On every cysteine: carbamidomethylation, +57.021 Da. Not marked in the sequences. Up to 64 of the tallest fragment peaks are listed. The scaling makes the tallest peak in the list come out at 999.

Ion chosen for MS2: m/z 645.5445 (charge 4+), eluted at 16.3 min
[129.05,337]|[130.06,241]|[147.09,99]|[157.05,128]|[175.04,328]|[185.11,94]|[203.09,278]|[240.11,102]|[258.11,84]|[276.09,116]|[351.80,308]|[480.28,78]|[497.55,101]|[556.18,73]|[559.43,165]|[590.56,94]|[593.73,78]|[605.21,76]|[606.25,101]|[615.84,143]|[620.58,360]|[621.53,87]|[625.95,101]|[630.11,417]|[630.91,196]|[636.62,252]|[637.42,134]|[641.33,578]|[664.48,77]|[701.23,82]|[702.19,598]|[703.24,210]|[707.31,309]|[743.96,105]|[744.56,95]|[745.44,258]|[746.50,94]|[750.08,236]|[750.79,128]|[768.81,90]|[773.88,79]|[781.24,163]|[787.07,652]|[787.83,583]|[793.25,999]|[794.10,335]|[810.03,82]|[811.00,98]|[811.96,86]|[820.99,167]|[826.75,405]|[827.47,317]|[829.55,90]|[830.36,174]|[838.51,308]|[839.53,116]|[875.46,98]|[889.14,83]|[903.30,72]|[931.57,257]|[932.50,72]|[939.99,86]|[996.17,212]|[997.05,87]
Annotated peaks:
129.05 → y1-H2O
147.09 → y1
175.04 → a2
185.11 → b2-H2O
203.09 → b2
258.11 → y2-H2O
276.09 → y2
351.80 → y6 2+
480.28 → y8 2+
559.43 → y15 3+
605.21 → y5
641.33 → p-H2O 4+
664.48 → y18 3+
702.19 → y6
703.24 → y6 isotope
707.31 → y19 3+
745.44 → y13 2+
750.08 → y20 3+
768.81 → b21 3+
793.25 → y21 3+
810.03 → y14 2+
811.00 → b15 2+
826.75 → y22 3+
830.36 → y7
838.51 → y15 2+
875.46 → b16 2+
903.30 → y16 2+
931.57 → y17 2+
996.17 → y18 2+
Peptide candidates:
1. TTEEKEGEGESDKAEEKPAEEEK, probability 0.99
PTMs: none
Elemental formula: C104H167N27O49
Calculated mass: 2578.1406 Da
Mass error: +3.2 ppm
Matched intensity: 54%
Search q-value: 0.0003
Neutral mass: 2578.149 Da

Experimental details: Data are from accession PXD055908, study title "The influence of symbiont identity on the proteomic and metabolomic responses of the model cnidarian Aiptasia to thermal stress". Species sampled: Exaiptasia diaphana. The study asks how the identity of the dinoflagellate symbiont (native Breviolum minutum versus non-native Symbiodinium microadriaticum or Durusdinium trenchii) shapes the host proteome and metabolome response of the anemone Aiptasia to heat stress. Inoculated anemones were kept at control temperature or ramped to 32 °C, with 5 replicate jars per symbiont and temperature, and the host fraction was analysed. Experimental condition: material: host tissue fraction (symbionts removed). Enzyme used for proteolysis: trypsin. Fragmentation was carried out by HCD, with Orbitrap Fusion Lumos as the instrument. Fragment masses are of low resolution, good to about 0.5 m/z.